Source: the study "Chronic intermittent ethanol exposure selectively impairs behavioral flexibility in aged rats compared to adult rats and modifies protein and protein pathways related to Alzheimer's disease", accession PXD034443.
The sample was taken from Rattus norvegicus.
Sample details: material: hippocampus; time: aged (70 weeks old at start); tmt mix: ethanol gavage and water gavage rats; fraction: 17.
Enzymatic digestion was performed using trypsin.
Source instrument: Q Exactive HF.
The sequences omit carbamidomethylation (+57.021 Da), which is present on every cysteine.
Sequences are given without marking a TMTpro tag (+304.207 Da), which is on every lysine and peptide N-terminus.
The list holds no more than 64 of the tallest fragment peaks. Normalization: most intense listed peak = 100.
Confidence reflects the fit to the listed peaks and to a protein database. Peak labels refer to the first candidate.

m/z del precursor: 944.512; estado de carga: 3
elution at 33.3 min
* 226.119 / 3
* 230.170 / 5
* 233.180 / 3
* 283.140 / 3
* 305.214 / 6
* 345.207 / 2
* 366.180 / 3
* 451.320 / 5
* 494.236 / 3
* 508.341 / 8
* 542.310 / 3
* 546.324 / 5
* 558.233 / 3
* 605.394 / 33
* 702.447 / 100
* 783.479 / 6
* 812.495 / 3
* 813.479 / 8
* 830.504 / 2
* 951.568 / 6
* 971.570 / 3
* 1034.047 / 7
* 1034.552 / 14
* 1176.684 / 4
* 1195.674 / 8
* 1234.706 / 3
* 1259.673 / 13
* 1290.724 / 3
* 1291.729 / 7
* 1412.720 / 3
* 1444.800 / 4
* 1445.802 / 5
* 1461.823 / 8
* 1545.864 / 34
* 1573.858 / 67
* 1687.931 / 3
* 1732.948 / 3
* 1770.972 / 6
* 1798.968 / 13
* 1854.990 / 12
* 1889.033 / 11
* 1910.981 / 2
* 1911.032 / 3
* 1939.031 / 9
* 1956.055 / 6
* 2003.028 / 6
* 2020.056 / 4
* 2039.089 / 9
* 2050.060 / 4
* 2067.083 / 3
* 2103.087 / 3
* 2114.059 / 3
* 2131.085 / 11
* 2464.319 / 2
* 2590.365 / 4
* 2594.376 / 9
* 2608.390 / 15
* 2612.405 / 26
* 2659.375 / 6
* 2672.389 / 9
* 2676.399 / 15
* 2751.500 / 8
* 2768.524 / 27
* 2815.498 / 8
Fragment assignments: y1 = 451.32, y2 = 508.34, y3 = 605.39, y4 = 702.45, y5 = 830.50, y9 = 1259.67, b4 = 783.48, b6 = 951.57, b8 = 1176.68, b10 = 1290.72, b12 = 1444.80, b16 = 1854.99, y5-NH3 = 813.48, y9-CH4SO = 1195.67, PQG internal = 283.14, PQGGPG internal = 494.24, PQGM[Oxidation]Q internal = 558.23, tag ion = 305.21, b12 isotope = 1445.80
Interpretation: PPQRPAPQGGPGQPQGM[Oxidation]QPPGK [near certain]
PTMs: oxidation on M17 | Theoretical neutral mass: 2830.5158 Da | Bonds covered: 12 of 21 | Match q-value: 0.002 | Source protein: Synapsin-2 (Syn2, Q63537) | Observed mass: 2830.514 Da | Order not fixed by the main ion series: P1-R4, P5-A6, P7-Q8, P11-G12, P14-G16